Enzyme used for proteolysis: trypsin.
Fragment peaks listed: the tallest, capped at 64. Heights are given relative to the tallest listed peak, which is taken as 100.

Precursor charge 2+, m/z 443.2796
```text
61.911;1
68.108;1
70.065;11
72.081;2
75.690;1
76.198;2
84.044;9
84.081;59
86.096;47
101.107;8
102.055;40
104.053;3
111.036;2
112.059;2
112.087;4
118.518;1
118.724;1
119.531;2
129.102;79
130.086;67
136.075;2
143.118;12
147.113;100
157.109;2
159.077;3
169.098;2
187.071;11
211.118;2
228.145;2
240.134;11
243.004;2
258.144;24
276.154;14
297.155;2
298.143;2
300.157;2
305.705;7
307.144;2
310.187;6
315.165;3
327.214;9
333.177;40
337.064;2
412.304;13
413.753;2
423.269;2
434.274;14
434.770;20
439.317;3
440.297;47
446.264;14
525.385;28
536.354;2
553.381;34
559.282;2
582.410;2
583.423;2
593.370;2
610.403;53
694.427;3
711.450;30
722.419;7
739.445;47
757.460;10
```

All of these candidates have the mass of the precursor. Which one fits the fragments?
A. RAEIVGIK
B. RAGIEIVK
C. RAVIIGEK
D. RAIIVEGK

Answer: C (RAVIIGEK).

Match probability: 0.99
Fragment annotation: 147.11 -> y1; 129.10 -> y1-H2O; 130.09 -> y1-NH3; 84.08 -> immonium K-NH3; 610.40 -> b6; 440.30 -> b4; 739.45 -> b7; 86.10 -> immonium L/I; 102.06 -> immonium E; 333.18 -> y3; 553.38 -> b5; 711.45 -> a7; 525.39 -> a5; 258.14 -> y2-H2O; 434.77 -> prec-NH3++; 434.27 -> prec-H2O++; 446.26 -> y4; 276.15 -> y2; 412.30 -> a4; 187.07 -> internal GE; 327.21 -> b3; 84.04 -> immonium E-H2O; 101.11 -> immonium K; 305.71 -> b6++; 722.42 -> b7-NH3; 310.19 -> b3-NH3; 112.09 -> immonium R-NH3; 315.17 -> y3-H2O; 159.08 -> internal GE-CO; 228.15 -> b2; 536.35 -> b5-NH3; 582.41 -> a6; 211.12 -> b2-NH3; 423.27 -> b4-NH3; 300.16 -> internal IGE; 72.08 -> immonium V